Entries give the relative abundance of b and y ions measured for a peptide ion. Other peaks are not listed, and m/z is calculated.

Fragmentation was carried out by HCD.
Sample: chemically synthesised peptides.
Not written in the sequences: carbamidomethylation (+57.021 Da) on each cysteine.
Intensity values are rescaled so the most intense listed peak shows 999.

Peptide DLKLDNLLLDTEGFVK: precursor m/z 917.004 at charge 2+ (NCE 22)
• 908.472 : 999 <y8>
• 859.490 : 749 <y15^2>
• 802.948 : 500 <y14^2>
• 795.388 : 250 <y7>
• 1021.556 : 250 <y9>

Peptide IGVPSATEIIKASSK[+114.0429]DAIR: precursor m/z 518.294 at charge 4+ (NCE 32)
• 600.999 : 999 <y16^3>
• 852.468 : 659 <y15^2>
• 171.113 : 350 <b2>
• 961.506 : 340 <y8>
• 808.952 : 330 <y14^2>
• 545.304 : 270 <y9^2>
• 601.846 : 260 <y10^2>
• 890.469 : 250 <y7>
• 594.991 : 230 <b17^3>
• 773.433 : 230 <y13^2>
• 474.267 : 220 <y4>
• 658.388 : 200 <y11^2>
• 722.910 : 190 <y12^2>
• 359.240 : 170 <y3>
• 1089.601 : 160 <y9>
• 900.994 : 140 <y16^2>
• 175.119 : 130 <y1>
• 270.181 : 120 <b3>
• 803.437 : 80 <y6>
• 716.405 : 60 <y5>
• 288.203 : 50 <y2>
• 481.257 : 50 <y8^2>
• 525.303 : 50 <b6>
• 1202.685 : 50 <y10>
• 402.222 : 20 <y6^2>
• 454.266 : 20 <b5>

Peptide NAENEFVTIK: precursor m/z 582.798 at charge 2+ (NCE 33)
• 361.245 : 999 <y3>
• 850.467 : 749 <y7>
• 186.087 : 699 <b2>
• 979.509 : 669 <y8>
• 147.113 : 529 <y1>
• 607.381 : 490 <y5>
• 460.313 : 450 <y4>
• 315.130 : 360 <b3>
• 260.197 : 270 <y2>
• 736.424 : 270 <y6>
• 1050.547 : 70 <y9>
• 558.215 : 60 <b5>
• 429.173 : 30 <b4>

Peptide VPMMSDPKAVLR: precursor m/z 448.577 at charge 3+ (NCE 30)
• 342.232 : 999 <y6^2>
• 458.309 : 400 <y4>
• 586.404 : 170 <y5>
• 574.302 : 130 <y10^2>
• 622.828 : 130 <y11^2>
• 661.268 : 100 <b6>
• 683.456 : 100 <y6>
• 175.119 : 80 <y1>
• 508.781 : 80 <y9^2>
• 387.271 : 70 <y3>
• 197.128 : 60 <b2>
• 293.705 : 60 <y5^2>
• 885.515 : 50 <y8>
• 288.203 : 30 <y2>
• 443.261 : 30 <y8^2>
• 1016.556 : 30 <y9>
• 328.169 : 20 <b3>
• 798.483 : 10 <y7>

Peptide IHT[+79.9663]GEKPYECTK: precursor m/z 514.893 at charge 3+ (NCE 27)
• 399.179 : 999 <y6^2>
• 797.350 : 874 <y6>
• 251.150 : 791 <b2>
• 715.294 : 604 <y11^2>
• 618.228 : 416 <b5>
• 646.765 : 333 <y10^2>
• 556.258 : 312 <y9^2>
• 700.297 : 229 <y5>
• 463.226 : 187 <y7^2>
• 746.323 : 187 <b6>
• 373.665 : 146 <b6^2>
• 537.234 : 146 <y4>
• 408.191 : 83 <y3>
• 432.164 : 83 <b3>
• 147.113 : 62 <y1>
• 422.192 : 62 <b7^2>
• 248.160 : 42 <y2>
• 568.245 : 42 <b9^2>
• 1111.509 : 42 <y9>
• 489.186 : 21 <b4>
• 503.723 : 21 <b8^2>
• 527.747 : 21 <y8^2>
• 925.445 : 21 <y7>

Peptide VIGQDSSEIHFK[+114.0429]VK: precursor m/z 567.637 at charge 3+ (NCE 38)
• 772.446 : 999 <y5>
• 635.388 : 979 <y4>
• 488.319 : 759 <y3>
• 147.113 : 460 <y1>
• 213.160 : 390 <b2>
• 885.531 : 340 <y6>
• 246.181 : 260 <y2>
• 1303.664 : 260 <y10>
• 652.336 : 230 <y10^2>
• 594.822 : 220 <y9^2>
• 744.876 : 220 <y12^2>
• 1101.605 : 220 <y8>
• 1188.637 : 210 <y9>
• 386.727 : 170 <y5^2>
• 1014.573 : 170 <y7>
• 551.306 : 120 <y8^2>
• 801.418 : 80 <y13^2>
• 443.269 : 60 <y6^2>
• 716.365 : 60 <y11^2>
• 270.181 : 40 <b3>
• 507.790 : 20 <y7^2>

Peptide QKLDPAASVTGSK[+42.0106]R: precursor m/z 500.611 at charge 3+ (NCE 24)
• 590.326 : 999 <y5>
• 489.278 : 589 <y4>
• 295.666 : 170 <y5^2>
• 406.219 : 140 <b8^2>
• 811.431 : 140 <b8>
• 776.426 : 120 <y7>
• 506.277 : 90 <b10^2>
• 689.394 : 90 <y6>
• 362.703 : 80 <b7^2>
• 724.399 : 80 <b7>
• 432.257 : 60 <y3>
• 910.499 : 60 <b9>
• 455.753 : 50 <b9^2>
• 653.362 : 50 <b6>
• 327.184 : 30 <b6^2>
• 345.201 : 30 <y6^2>
• 424.235 : 30 <y8^2>
• 847.463 : 30 <y8>
• 485.272 : 20 <b4>
• 175.119 : 10 <y1>

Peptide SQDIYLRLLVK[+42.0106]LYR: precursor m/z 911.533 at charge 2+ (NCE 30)
• 746.474 : 999 <y11^2>
• 175.119 : 240 <y1>
• 331.125 : 190 <b3>
• 946.608 : 110 <y7>
• 1201.694 : 110 <b10>
• 216.098 : 90 <b2>
• 686.403 : 50 <b11^2>
• 689.932 : 50 <y10^2>
• 720.440 : 50 <y5>
• 1647.947 : 50 <b13>
• 338.182 : 40 <y2>
• 621.372 : 40 <y4>
• 833.524 : 40 <y6>
• 1371.799 : 40 <b11>
• 1102.625 : 30 <b9>

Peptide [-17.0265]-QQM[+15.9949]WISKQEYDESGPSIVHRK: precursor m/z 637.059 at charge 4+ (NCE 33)
• 387.133 : 999 <b3>
• 539.341 : 390 <y4>
• 240.098 : 350 <b2>
• 440.273 : 310 <y3>
• 490.785 : 310 <y9^2>
• 612.820 : 300 <y11^2>
• 694.352 : 250 <y12^2>
• 418.759 : 240 <y7^2>
• 573.213 : 240 <b4>
• 555.307 : 210 <y10^2>
• 447.269 : 200 <y8^2>
• 758.873 : 200 <y13^2>
• 147.113 : 180 <y1>
• 620.646 : 160 <y16^3>
• 836.510 : 160 <y7>
• 893.532 : 150 <y8>
• 739.457 : 140 <y6>
• 303.214 : 130 <y2>
• 658.341 : 120 <y17^3>
• 980.564 : 120 <y9>
• 652.425 : 110 <y5>
• 822.902 : 110 <y14^2>
• 930.466 : 90 <y16^2>
• 270.174 : 70 <y4^2>
• 591.636 : 70 <y15^3>
• 720.367 : 70 <y18^3>
• 1029.482 : 70 <b8>
• 326.716 : 50 <y5^2>
• 686.297 : 50 <b5>
• 220.640 : 40 <y3^2>

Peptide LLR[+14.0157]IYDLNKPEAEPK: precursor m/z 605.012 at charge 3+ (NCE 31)
• 670.341 : 999 <y6>
• 244.166 : 779 <y2>
• 788.466 : 759 <b6>
• 1015.594 : 420 <b8>
• 901.551 : 290 <b7>
• 785.435 : 190 <b13^2>
• 335.674 : 160 <y6^2>
• 444.245 : 120 <y4>
• 1143.688 : 120 <b9>
• 147.113 : 100 <y1>
• 513.285 : 90 <y9^2>
• 798.436 : 90 <y7>
• 573.288 : 80 <y5>
• 399.721 : 70 <y7^2>
• 673.440 : 70 <b5>
• 394.737 : 60 <b6^2>
• 912.479 : 60 <y8>
• 397.292 : 50 <b3>
• 652.330 : 50 <y11^2>
• 720.914 : 50 <b12^2>
• 456.743 : 40 <y8^2>
• 685.396 : 40 <b11^2>
• 510.376 : 30 <b4>
• 227.175 : 20 <b2>
• 620.874 : 20 <b10^2>
• 572.348 : 10 <b9^2>

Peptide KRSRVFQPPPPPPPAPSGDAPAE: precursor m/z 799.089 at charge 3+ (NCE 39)
• 316.150 : 999 <y3>
• 1005.039 : 549 <b19^2>
• 597.349 : 509 <b10^2>
• 645.875 : 500 <b11^2>
• 548.822 : 340 <b9^2>
• 219.098 : 330 <y2>
• 694.401 : 320 <b12^2>
• 451.770 : 230 <b7^2>
• 500.296 : 190 <b8^2>
• 742.928 : 190 <b13^2>
• 826.973 : 190 <b15^2>
• 148.060 : 180 <y1>
• 791.454 : 120 <b14^2>
• 387.187 : 100 <y4>
• 902.532 : 80 <b7>
• 1040.558 : 40 <b20^2>
• 1096.637 : 40 <b9>
• 743.321 : 30 <y8>
• 774.473 : 30 <b6>
• 999.585 : 30 <b8>
• 1008.463 : 30 <y11>
• 1193.690 : 30 <b10>
• 285.203 : 20 <b2>
• 387.740 : 20 <b6^2>

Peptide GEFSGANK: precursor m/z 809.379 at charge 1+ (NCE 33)
• 261.156 : 999 <y2>
• 476.246 : 749 <y5>
• 623.315 : 749 <y6>
• 389.214 : 709 <y4>
• 332.193 : 410 <y3>
• 187.071 : 280 <b2>
• 334.140 : 260 <b3>
• 549.230 : 250 <b6>
• 478.193 : 190 <b5>
• 147.113 : 140 <y1>
• 421.172 : 100 <b4>
• 663.273 : 60 <b7>
• 752.357 : 50 <y7>

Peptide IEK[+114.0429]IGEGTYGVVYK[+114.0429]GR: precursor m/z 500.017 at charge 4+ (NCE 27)
• 637.342 : 999 <y4>
• 736.410 : 509 <y5>
• 474.278 : 380 <y3>
• 368.709 : 210 <y5^2>
• 232.140 : 200 <y2>
• 319.174 : 190 <y4^2>
• 892.500 : 150 <y7>
• 243.134 : 140 <b2>
• 700.352 : 130 <y12^2>
• 528.285 : 120 <y8^2>
• 485.272 : 110 <b3>
• 581.791 : 80 <b10^2>
• 835.478 : 70 <y6>
• 1162.574 : 70 <b10>
• 598.356 : 60 <b4>
• 578.809 : 50 <y9^2>
• 607.320 : 50 <y10^2>
• 446.754 : 40 <y7^2>
• 608.316 : 40 <b15^3>
• 784.420 : 40 <b6>
• 841.441 : 40 <b7>
• 1055.563 : 40 <y8>
• 175.119 : 30 <y1>
• 471.748 : 30 <b8^2>
• 631.325 : 30 <b11^2>
• 671.841 : 30 <y11^2>
• 942.489 : 30 <b8>
• 237.643 : 20 <y3^2>
• 392.714 : 20 <b6^2>
• 418.243 : 20 <y6^2>
• 655.377 : 20 <b5>
• 1261.642 : 20 <b11>
• 328.192 : 10 <b5^2>
• 352.526 : 10 <y8^3>
• 553.280 : 10 <b9^2>
• 756.894 : 10 <y13^2>

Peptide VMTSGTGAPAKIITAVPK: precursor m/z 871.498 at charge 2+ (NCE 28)
• 244.166 : 999 <y2>
• 1037.672 : 270 <y10>
• 756.443 : 250 <y16^2>
• 1498.830 : 240 <b16>
• 1165.730 : 110 <y12>
• 231.116 : 100 <b2>
• 705.919 : 90 <y15^2>
• 821.963 : 80 <y17^2>
• 343.234 : 70 <y3>
• 705.324 : 60 <b8>
• 147.113 : 50 <y1>
• 1399.761 : 50 <b15>
• 332.164 : 40 <b3>
• 414.271 : 40 <y4>
• 515.319 : 40 <y5>
• 633.893 : 40 <y13^2>
• 662.403 : 40 <y14^2>
• 1114.593 : 40 <b12>
• 1323.799 : 40 <y14>
• 700.384 : 30 <b15^2>
• 1108.709 : 30 <y11>
• 1227.677 : 30 <b13>
• 1266.778 : 30 <y13>
• 1410.832 : 30 <y15>
• 476.217 : 20 <b5>
• 577.265 : 20 <b6>
• 634.286 : 20 <b7>
• 1511.879 : 20 <y16>
• 519.340 : 10 <y10^2>
• 583.369 : 10 <y12^2>
• 628.403 : 10 <y6>
• 873.413 : 10 <b10>